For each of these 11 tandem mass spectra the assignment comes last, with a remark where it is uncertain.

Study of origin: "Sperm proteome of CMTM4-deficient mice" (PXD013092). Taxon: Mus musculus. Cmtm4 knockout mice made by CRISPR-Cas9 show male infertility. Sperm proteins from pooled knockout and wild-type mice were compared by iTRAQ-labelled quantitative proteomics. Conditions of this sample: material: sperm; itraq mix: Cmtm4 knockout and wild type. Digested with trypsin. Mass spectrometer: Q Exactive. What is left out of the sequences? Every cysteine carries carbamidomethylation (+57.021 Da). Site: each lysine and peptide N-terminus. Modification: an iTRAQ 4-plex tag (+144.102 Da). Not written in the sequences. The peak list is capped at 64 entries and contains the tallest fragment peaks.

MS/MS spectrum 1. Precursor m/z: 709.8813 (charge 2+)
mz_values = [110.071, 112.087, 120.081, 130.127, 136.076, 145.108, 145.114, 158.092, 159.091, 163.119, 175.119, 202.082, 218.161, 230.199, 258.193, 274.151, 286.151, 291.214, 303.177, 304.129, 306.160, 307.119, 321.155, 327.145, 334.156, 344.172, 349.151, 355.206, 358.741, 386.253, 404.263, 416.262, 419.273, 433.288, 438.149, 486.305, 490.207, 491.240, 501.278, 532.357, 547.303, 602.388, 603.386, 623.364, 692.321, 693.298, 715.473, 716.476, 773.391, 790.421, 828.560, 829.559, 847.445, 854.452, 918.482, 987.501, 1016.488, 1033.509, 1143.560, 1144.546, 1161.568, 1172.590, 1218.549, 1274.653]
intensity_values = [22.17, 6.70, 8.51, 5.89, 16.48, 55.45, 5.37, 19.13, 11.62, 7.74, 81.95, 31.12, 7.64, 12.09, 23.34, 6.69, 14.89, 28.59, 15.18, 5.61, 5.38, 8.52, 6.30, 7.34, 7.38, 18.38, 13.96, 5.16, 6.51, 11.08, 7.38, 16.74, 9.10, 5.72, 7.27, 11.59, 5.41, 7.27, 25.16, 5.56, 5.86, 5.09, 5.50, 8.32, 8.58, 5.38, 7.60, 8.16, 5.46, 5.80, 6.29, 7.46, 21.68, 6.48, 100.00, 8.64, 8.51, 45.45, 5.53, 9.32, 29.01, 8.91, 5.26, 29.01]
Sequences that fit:
#1 IQN(deam)AGGSVMIQR (99%)
Modifications: deamidation on N3
Calculated mass: 1417.7469 Da
Cleavages seen: 10 of 11
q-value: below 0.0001
Assignments: R-17 immonium (112.09); whole tag (145.11); y1-17 (158.09); y1 (175.12); int GGS (202.08); a1 (230.20); b1 (258.19); y2-17 (286.15); y2 (303.18); b2 (386.25); y3 (416.26); b3 (501.28); y4 (547.30); b7 (773.39); y7 (790.42); y8 (847.45); b8-18 (854.45); y9 (918.48); y10-17 (1016.49); y10 (1033.51); y11-18 (1143.56); y11-17 (1144.55); y11 (1161.57)

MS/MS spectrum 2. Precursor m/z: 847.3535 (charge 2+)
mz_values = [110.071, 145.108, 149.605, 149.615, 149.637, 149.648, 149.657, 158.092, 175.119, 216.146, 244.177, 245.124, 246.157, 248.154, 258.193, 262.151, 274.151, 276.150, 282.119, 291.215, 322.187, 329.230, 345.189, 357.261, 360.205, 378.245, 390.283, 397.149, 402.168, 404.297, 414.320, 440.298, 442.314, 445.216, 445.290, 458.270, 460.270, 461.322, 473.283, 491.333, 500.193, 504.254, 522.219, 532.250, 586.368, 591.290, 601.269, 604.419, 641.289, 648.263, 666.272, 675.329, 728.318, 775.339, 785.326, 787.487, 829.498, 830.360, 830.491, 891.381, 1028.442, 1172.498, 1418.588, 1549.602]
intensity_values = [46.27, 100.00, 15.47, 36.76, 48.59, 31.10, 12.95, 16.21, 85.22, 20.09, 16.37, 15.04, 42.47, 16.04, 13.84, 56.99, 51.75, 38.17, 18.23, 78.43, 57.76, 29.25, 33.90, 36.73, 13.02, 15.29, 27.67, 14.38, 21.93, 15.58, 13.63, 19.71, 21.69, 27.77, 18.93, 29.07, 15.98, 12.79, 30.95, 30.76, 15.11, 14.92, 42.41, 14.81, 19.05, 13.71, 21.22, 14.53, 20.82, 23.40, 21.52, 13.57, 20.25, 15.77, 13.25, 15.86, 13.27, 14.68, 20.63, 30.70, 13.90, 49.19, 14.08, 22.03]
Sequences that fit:
#1 MMN(deam)GSHYSYSESR (99%)
Modifications: deamidation on N3
Calculated mass: 1692.6994 Da
Cleavages seen: 8 of 12
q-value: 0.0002
Protein's organism: Mus musculus
Assignments: H immonium (110.07); whole tag (145.11); y1-17 (158.09); y1 (175.12); y2-17 (245.12); a1 (248.15); y2 (262.15); b1 (276.15); int GSH (282.12); int N(deam)GSH (397.15); b6^2 (402.17); b3 (522.22); y5 (641.29); b5-18 (648.26); b5 (666.27); y6 (728.32); b6-18 (785.33); y7 (891.38); y8 (1028.44); y10 (1172.50)

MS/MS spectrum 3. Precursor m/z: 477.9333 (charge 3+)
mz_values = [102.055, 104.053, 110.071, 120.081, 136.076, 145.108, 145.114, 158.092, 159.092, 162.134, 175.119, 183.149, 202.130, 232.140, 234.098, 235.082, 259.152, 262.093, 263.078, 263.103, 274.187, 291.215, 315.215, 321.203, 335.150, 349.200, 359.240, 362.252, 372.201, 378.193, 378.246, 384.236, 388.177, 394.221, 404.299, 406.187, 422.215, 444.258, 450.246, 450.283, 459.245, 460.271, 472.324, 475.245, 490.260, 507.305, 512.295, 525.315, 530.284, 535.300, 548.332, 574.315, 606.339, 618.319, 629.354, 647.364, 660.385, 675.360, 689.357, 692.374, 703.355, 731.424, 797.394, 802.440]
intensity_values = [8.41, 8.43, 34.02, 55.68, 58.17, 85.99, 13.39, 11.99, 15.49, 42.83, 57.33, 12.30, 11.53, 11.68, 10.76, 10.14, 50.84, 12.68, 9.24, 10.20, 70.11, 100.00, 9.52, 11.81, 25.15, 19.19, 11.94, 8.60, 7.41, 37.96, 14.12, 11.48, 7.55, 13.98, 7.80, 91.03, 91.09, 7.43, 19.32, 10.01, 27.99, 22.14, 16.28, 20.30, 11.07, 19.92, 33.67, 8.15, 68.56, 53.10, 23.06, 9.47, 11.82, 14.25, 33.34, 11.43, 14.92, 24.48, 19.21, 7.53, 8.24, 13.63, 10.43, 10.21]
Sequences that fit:
#1 WQAVLAQTDVR picked at isotope +1 (99%)
Modifications: only the fixed ones
Calculated mass: 1429.7799 Da
Cleavages seen: 8 of 10
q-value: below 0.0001
Protein's organism: Mus musculus
Assignments: whole tag (145.11); y1-17 (158.09); W immonium (159.09); y1 (175.12); y2 (274.19); b2 (459.25); y4 (490.26); b3 (530.28); y5 (618.32); b4 (629.35); y6 (689.36); y7 (802.44)

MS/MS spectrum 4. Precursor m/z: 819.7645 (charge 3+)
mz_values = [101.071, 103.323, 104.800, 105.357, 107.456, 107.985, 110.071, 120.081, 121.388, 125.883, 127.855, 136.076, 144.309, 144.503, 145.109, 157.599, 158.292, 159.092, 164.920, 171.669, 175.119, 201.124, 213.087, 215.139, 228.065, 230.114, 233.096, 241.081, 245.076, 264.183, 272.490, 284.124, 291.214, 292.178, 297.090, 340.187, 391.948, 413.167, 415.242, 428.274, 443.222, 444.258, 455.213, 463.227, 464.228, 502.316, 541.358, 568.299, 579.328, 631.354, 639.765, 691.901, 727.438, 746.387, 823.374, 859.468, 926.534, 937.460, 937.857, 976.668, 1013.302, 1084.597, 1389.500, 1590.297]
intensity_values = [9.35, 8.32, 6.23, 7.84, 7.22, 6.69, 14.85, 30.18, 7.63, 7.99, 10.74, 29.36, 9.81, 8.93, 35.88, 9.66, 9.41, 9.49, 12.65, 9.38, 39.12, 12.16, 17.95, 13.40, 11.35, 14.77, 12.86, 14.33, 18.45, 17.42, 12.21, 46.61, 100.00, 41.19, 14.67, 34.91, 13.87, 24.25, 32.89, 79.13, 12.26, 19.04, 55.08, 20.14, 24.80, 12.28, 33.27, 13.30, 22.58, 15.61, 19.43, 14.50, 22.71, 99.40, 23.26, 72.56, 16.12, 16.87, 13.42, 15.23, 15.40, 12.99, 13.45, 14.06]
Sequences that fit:
#1 FPLEDIPADETSAAQWLHK picked at isotope +1 (99%)
Modifications: only the fixed ones
Calculated mass: 2455.2627 Da
Cleavages seen: 11 of 18
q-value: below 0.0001
Protein's organism: Mus musculus
Assignments: Q immonium (101.07); H immonium (110.07); F immonium (120.08); whole tag (145.11); W immonium (159.09); int SAA (230.11); int ED (245.08); a1 (264.18); int PAD (284.12); y1 (291.21); b1 (292.18); int PLE (340.19); int PADE (413.17); y2 (428.27); int PLED (455.21); b3 (502.32); y3 (541.36); int PLEDI (568.30); b4 (631.35); y4 (727.44); b5 (746.39); b6 (859.47); y6 (926.53); y8 (1084.60)

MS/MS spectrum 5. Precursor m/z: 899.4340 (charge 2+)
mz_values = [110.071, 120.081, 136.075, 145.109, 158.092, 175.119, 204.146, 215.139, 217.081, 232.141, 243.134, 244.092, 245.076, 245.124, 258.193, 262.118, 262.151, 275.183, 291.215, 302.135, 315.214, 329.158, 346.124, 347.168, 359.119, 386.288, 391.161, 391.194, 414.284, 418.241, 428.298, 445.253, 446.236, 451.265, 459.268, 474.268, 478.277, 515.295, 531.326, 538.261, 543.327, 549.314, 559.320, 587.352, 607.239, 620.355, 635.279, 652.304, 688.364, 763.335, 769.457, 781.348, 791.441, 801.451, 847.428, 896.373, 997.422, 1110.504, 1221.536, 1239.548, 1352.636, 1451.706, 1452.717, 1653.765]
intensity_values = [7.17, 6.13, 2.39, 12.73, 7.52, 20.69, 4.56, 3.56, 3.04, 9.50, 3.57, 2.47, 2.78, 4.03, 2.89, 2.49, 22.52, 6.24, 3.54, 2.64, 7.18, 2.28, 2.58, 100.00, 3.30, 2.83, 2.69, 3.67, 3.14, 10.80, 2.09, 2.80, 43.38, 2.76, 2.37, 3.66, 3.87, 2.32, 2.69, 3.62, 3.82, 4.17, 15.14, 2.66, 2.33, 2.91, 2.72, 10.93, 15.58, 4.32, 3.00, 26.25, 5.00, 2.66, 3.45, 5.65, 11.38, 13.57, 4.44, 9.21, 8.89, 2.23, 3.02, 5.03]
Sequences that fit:
#1 SDVLELTDENFESR (99%)
Modifications: only the fixed ones
Calculated mass: 1796.8550 Da
Cleavages seen: 13 of 13
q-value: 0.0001
Protein's organism: Mus musculus
Assignments: F immonium (120.08); whole tag (145.11); y1-17 (158.09); y1 (175.12); a1 (204.15); int LT (215.14); int TD (217.08); b1 (232.14); int LE (243.13); int EN (244.09); int DE (245.08); y2-17 (245.12); int NF (262.12); y2 (262.15); b2-18 (329.16); int TDE (346.12); b2 (347.17); int DEN (359.12); int ENF (391.16); y3 (391.19); a3 (418.24); b3 (446.24); a4 (531.33); y4 (538.26); b4 (559.32); y5-17 (635.28); y5 (652.30); b5 (688.36); y6-18 (763.34); y6 (781.35); b6 (801.45); y7 (896.37); y8 (997.42); y9 (1110.50); y10-18 (1221.54); y10 (1239.55); y11 (1352.64); y12 (1451.71); y12 M+1 (1452.72)

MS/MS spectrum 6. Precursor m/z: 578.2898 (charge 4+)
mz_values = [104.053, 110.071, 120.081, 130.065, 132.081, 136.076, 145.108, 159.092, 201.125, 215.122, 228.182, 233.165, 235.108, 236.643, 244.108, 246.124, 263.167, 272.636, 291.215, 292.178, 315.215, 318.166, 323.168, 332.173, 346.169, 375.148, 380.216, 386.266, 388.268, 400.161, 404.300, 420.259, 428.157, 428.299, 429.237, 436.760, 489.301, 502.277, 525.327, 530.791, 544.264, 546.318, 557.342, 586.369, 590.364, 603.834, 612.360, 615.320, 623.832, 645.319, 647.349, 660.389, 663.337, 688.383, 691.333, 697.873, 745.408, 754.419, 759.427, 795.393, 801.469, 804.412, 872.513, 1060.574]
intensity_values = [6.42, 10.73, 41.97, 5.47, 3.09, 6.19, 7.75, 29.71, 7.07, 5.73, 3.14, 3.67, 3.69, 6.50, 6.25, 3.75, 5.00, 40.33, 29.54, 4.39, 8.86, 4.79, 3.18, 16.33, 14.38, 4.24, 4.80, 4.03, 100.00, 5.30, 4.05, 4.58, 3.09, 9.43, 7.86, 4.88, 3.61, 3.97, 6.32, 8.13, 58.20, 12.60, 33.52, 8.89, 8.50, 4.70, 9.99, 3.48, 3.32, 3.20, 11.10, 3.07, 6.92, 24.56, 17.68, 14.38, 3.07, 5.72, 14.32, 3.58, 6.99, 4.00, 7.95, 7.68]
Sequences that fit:
#1 FHDFLGN(deam)SWGMLFSHPK picked at isotope +1 (85%)
#2 FHDFLGNSWGMLFSHPK picked at isotope +2 (5%)
The 1 Da shift has two readings: isotope or deamidation.
Modifications: deamidation on N7
Calculated mass: 2308.1343 Da
Cleavages seen: 14 of 16
Protein's organism: Mus musculus
Assignments, taking the likeliest candidate: M immonium (104.05); H immonium (110.07); F immonium (120.08); whole tag (145.11); W immonium (159.09); b2^2 (215.12); int FS (235.11); int WG (244.11); y3^2 (263.17); b3^2 (272.64); y1 (291.22); b1 (292.18); b4^2 (346.17); int WGM (375.15); y5^2 (380.22); y2 (388.27); int HDF (400.16); b2 (429.24); y6^2 (436.76); y7^2 (502.28); y3 (525.33); y8^2 (530.79); b3 (544.26); y4 (612.36); y9-17^2 (615.32); y9^2 (623.83); a4 (663.34); b4 (691.33); y5 (759.43); b5 (804.41); y6 (872.51); y8 (1060.57)

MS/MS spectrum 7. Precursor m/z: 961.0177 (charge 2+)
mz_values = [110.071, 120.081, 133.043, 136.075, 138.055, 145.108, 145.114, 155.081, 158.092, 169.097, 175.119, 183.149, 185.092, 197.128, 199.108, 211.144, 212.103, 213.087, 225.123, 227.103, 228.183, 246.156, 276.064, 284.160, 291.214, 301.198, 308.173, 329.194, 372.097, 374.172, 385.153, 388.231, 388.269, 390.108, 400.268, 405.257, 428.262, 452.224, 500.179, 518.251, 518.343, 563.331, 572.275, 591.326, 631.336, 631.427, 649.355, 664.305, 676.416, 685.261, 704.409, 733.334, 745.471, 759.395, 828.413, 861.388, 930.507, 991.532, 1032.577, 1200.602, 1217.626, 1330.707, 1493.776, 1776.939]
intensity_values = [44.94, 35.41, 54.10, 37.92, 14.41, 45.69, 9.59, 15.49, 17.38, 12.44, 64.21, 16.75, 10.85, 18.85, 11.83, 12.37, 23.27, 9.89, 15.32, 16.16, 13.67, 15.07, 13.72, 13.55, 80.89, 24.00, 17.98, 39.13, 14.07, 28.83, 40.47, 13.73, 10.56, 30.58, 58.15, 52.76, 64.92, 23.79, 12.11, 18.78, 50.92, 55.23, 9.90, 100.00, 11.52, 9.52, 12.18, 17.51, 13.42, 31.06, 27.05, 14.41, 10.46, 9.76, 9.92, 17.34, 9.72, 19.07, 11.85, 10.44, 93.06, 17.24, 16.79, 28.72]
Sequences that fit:
#1 PSVYIPEFIAANQTAR (90%)
Modifications: only the fixed ones
Calculated mass: 1920.0227 Da
Cleavages seen: 7 of 15
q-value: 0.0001
Protein's organism: Mus musculus
Assignments: F immonium (120.08); Y immonium (136.08); whole tag (145.11); y1-17 (158.09); y1 (175.12); y2 (246.16); a2 (301.20); b2 (329.19); int PEF (374.17); a3 (400.27); b3 (428.26); a4 (563.33); y5-17 (572.28); b4 (591.33); a5 (676.42); b5 (704.41); b7 (930.51); y9 (991.53); y11-17 (1200.60); y11 (1217.63); y12 (1330.71); y13 (1493.78)

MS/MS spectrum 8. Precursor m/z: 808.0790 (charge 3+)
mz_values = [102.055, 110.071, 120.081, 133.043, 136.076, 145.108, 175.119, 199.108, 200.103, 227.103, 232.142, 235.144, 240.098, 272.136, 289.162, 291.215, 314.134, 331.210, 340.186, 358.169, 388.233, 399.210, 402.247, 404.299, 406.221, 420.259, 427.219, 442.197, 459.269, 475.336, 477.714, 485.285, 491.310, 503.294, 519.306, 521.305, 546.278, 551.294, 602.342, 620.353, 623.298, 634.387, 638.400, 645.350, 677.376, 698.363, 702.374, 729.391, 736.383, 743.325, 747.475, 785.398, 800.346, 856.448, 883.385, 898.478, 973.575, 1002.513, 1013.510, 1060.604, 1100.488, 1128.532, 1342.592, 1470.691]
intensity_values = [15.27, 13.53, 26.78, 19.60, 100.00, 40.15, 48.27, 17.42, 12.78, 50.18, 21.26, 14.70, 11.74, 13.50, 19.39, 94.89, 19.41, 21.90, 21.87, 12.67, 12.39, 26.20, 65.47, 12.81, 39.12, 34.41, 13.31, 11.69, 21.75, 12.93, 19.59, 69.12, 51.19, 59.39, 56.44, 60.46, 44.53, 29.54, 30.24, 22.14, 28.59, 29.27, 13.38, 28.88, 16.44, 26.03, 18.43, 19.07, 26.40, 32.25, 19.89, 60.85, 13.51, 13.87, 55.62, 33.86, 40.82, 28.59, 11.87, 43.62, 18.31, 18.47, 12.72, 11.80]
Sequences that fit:
#1 ANS(ph)FVGTAQYVSPELLTEK (98%)
Modifications: phosphorylation on S3
Calculated mass: 2421.2072 Da
Cleavages seen: 10 of 18
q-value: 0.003
Assignments: E immonium (102.06); F immonium (120.08); Y immonium (136.08); whole tag (145.11); int PE-28 (199.11); int AQ (200.10); int PE (227.10); y1 (291.22); int SPE (314.13); int PEL (340.19); b3-98 (399.21); y2-18 (402.25); y2 (420.26); int SPEL (427.22); y3-18 (503.29); y3 (521.31); b4-98 (546.28); y4 (634.39); b5-98 (645.35); b6-98 (702.37); b5 (743.33); y5 (747.48); b6 (800.35); b7-18 (883.39); y7 (973.58); b9-98 (1002.51); y8 (1060.60); b9 (1100.49)

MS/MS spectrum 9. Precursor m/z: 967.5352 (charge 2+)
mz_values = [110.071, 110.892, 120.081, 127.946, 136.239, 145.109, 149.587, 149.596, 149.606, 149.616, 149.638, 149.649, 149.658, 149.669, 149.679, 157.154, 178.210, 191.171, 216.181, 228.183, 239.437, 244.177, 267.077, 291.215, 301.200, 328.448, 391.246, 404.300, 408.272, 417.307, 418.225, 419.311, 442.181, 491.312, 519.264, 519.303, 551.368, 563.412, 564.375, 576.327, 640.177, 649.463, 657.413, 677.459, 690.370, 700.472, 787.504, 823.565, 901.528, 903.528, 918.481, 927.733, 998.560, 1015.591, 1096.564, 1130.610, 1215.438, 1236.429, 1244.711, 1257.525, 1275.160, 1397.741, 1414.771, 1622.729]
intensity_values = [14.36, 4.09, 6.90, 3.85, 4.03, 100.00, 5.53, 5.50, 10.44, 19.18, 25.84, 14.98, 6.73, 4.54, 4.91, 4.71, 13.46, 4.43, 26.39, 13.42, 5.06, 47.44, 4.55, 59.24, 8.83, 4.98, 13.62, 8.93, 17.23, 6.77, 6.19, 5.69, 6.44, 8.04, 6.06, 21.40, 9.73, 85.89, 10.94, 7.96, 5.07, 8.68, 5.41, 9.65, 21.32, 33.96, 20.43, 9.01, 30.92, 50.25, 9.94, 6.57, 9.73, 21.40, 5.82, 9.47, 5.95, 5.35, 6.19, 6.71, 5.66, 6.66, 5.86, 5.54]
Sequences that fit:
#1 VFQGNLDNNSHKK picked at isotope +1 (99%)
Modifications: only the fixed ones
Calculated mass: 1932.0543 Da
Cleavages seen: 11 of 12
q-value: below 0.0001
Protein's organism: Mus musculus
Assignments: H immonium (110.07); F immonium (120.08); whole tag (145.11); a1 (216.18); b1 (244.18); y1 (291.22); b2 (391.25); a3 (491.31); b3 (519.30); y2 (563.41); b4 (576.33); b5 (690.37); y3 (700.47); y4 (787.50); b7 (918.48); y6-17 (998.56); y6 (1015.59); y7 (1130.61); y10-17 (1397.74); y10 (1414.77)

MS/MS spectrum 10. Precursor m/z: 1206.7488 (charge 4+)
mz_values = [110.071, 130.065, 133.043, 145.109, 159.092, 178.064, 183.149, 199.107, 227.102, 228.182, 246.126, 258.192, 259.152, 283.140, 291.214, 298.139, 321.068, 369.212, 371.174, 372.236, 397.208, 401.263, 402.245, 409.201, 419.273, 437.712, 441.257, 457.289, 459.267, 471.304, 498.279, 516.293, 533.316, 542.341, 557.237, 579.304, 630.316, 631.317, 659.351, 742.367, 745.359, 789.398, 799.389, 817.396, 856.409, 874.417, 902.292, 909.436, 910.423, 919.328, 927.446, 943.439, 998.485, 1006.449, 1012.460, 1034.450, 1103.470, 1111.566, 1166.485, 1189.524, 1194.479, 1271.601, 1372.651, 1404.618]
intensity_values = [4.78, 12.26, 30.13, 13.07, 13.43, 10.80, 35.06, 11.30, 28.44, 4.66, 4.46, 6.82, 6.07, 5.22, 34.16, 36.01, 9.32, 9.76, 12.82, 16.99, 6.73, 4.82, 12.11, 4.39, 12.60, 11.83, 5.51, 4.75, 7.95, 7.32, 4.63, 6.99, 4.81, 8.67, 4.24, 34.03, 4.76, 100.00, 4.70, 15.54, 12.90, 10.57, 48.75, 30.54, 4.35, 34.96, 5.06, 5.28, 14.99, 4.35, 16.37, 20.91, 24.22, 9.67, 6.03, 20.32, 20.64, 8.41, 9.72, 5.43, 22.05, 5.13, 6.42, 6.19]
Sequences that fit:
#1 LNSGDWGCCPIPEAVCCSDN(deam)QHCCPQGFTCLAQGYCQK (50%)
#2 LNSGDWGCCPIPEAVCCSDNQHCCPQGFTCLAQGYCQK picked at isotope +1 (15%)
#3 LNSGDWGCCPIPEAVCCSDNQ(deam)HCCPQGFTCLAQGYCQK (10%)
#4 LNSGDWGCCPIPEAVCCSDNQHCCPQ(deam)GFTCLAQGYCQK (10%)
The 1 Da shift has two readings: isotope or deamidation.
Protein's organism: Mus musculus
Assignments, taking the likeliest candidate: H immonium (110.07); C(cam) immonium (133.04); whole tag (145.11); W immonium (159.09); int PE-28 (199.11); int PE (227.10); b1 (258.19); int PQG (283.14); y1 (291.21); int PEA (298.14); int CC (321.07); int CPI (371.17); b2 (372.24); int PEAV (397.21); y2-18 (401.26); y2-17 (402.25); y2 (419.27); b3-18 (441.26); b3 (459.27); b4-18 (498.28); b4 (516.29); int PEAVC (557.24); y3 (579.30); b5 (631.32); y4 (742.37); a6 (789.40); y5 (799.39); b6 (817.40); b7-18 (856.41); b7 (874.42); y6-17 (910.42); y6 (927.45); y7 (998.49); a8 (1006.45); b8 (1034.45); y8 (1111.57); a9 (1166.49); b9 (1194.48); y9 (1271.60); y10 (1372.65); b11 (1404.62)

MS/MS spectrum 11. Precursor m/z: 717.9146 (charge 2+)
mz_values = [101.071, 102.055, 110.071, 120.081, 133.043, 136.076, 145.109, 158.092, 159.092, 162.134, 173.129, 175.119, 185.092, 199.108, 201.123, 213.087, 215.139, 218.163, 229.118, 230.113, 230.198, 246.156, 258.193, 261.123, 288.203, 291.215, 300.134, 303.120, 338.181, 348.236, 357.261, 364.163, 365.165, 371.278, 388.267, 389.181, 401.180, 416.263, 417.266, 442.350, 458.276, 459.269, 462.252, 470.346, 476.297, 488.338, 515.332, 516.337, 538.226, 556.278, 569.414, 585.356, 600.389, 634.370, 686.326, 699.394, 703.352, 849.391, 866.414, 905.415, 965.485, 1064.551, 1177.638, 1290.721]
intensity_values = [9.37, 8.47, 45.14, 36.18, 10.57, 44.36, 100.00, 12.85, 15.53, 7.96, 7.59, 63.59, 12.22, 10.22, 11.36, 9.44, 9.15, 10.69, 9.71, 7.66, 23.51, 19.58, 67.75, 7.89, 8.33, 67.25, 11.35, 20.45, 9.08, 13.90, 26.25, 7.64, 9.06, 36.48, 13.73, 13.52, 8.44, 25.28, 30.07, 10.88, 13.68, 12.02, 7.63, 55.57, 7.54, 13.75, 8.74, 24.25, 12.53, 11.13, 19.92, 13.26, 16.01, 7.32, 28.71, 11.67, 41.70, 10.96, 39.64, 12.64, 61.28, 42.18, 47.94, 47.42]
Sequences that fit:
#1 LLVVYPW(ox)TQR (35%)
#2 LLVVYP(ox)WTQR (35%)
#3 another sequence or form (30%)
Localization is not certain.
Assignments, taking the likeliest candidate: Q immonium (101.07); Y immonium (136.08); whole tag (145.11); y1-17 (158.09); W immonium (159.09); y1 (175.12); int TQ (230.11); a1 (230.20); b1 (258.19); int YP (261.12); int PW(ox) (300.13); b2 (371.28); int PW(ox)T (401.18); a3 (442.35); b3 (470.35); b4 (569.41); y5-17 (686.33); y5 (703.35); y6-17 (849.39); y6 (866.41); y7 (965.49); y8 (1064.55); y9 (1177.64)